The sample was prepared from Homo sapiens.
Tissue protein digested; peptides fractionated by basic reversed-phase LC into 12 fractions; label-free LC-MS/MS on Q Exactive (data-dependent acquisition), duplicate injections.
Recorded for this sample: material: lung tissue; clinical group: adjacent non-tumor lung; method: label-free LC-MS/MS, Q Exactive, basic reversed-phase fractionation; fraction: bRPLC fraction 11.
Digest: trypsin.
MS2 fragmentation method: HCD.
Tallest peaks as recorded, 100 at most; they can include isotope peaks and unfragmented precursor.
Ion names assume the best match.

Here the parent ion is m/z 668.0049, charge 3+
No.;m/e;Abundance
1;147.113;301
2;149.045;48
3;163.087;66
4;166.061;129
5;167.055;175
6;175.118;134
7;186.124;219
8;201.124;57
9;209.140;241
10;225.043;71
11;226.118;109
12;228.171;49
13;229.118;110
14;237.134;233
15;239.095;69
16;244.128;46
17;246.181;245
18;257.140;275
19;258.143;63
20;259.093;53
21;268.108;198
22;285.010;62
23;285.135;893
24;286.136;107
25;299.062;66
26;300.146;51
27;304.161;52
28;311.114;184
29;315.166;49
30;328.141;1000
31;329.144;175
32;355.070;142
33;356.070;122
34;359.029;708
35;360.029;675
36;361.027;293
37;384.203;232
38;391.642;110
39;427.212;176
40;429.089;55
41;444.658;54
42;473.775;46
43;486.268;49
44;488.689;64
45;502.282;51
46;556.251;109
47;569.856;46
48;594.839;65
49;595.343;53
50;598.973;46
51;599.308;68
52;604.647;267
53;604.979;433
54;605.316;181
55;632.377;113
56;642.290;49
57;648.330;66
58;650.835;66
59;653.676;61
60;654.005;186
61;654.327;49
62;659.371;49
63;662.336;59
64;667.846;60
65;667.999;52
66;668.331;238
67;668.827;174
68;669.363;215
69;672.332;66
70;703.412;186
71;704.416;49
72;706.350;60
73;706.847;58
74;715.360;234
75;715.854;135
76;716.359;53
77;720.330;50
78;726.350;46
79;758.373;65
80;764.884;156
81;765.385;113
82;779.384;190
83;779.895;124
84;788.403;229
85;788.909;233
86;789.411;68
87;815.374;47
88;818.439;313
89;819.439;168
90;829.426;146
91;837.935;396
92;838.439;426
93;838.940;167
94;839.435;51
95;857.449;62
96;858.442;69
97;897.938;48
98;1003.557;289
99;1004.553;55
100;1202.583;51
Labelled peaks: 147.113 [y1 +K], 246.181 [y2 +V], 632.377 [y6], 703.412 [y7 +A], 818.439 [y8 +D], 473.775 [y9²⁺ +K], 1003.557 [y10 +G], 502.282 [y10²⁺], 594.839 [y12²⁺ +GK], 788.403 [y15²⁺ +EEE], 837.935 [y16²⁺ +V], 604.647 [y17³⁺ +H], 328.141 [b2 +(carb)-FH], 427.212 [b3 +V], 556.251 [b4 +E], 228.171 [y2-H2O], 715.360 [y14-NH3²⁺], 779.895 [y15-NH3²⁺], 829.426 [y16-NH3²⁺], 720.330 [b13-H2O²⁺], 163.087 [a1], 300.146 [a2], 662.336 [precursor-NH3³⁺], 315.166 [internal EGK], 329.144 [b2 isotope], 595.343 [y12²⁺ isotope], 604.979 [y17³⁺ isotope], 605.316 [y17³⁺ 2nd isotope], 704.416 [y7 isotope], 788.909 [y15²⁺ isotope], 789.411 [y15²⁺ 2nd isotope], 819.439 [y8 isotope], 838.439 [y16²⁺ isotope], 838.940 [y16²⁺ 2nd isotope], 839.435 [y16²⁺ 3rd isotope], 1004.553 [y10 isotope]
Call: (carb)-FHVEEEGKGKDASGNKVK, high, 99%
Elemental formula: C85H136N26O30
Calculated monoisotopic mass: 2000.9916 Da
Error: +0.7 ppm
Matched intensity: 43%
Bond coverage: 12 of 17
From protein: Phosphoglycerate kinase 1 (PGK1, P00558)
Position in protein: 124-141